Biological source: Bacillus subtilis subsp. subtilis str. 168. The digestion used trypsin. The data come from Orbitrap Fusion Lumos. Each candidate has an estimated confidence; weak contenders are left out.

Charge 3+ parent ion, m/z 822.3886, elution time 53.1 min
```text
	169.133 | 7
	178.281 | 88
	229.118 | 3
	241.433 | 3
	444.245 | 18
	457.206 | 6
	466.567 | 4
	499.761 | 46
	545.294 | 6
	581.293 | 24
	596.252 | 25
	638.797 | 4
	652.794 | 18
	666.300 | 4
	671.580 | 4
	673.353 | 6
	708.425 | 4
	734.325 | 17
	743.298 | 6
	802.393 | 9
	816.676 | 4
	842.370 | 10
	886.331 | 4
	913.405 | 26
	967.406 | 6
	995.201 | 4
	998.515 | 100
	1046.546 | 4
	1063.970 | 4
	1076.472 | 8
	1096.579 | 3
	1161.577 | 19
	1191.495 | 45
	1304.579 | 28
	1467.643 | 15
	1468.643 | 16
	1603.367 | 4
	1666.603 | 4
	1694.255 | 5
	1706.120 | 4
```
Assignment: SHPYEEVAYDIYPVEQTPAEK
Certainty: 0.99
Next best: n/a
Mods: none
Chemical formula: C112H161N25O38
Calculated mass: 2464.1434 Da
Precursor error: +0.2 ppm
Cleavages seen: 11 of 20
Source protein: GTP cyclohydrolase 1 type 2 homolog (yqfO, P54472)
Position in protein: 223-243
Organism: Bacillus subtilis
Peak annotations:
```text
	169.133 | 7 n/a
	178.281 | 88 n/a
	229.118 | 3 int(EV)
	241.433 | 3 n/a
	444.245 | 18 y4
	457.206 | 6 b8^2
	466.567 | 4 n/a
	499.761 | 46 y9^2
	545.294 | 6 y5
	581.293 | 24 y10^2
	596.252 | 25 b10^2
	638.797 | 4 n/a
	652.794 | 18 b11^2
	666.300 | 4 n/a
	671.580 | 4 n/a
	673.353 | 6 y6
	708.425 | 4 n/a
	734.325 | 17 b12^2
	743.298 | 6 b6
	802.393 | 9 y7
	816.676 | 4 n/a
	842.370 | 10 b7
	886.331 | 4 n/a
	913.405 | 26 b8
	967.406 | 6 n/a
	995.201 | 4 n/a
	998.515 | 100 y9
	1046.546 | 4 n/a
	1063.970 | 4 n/a
	1076.472 | 8 b9
	1096.579 | 3 n/a
	1161.577 | 19 y10
	1191.495 | 45 b10
	1304.579 | 28 b11
	1467.643 | 15 b12
	1468.643 | 16 b12 iso1
	1603.367 | 4 n/a
	1666.603 | 4 n/a
	1694.255 | 5 n/a
	1706.120 | 4 n/a
```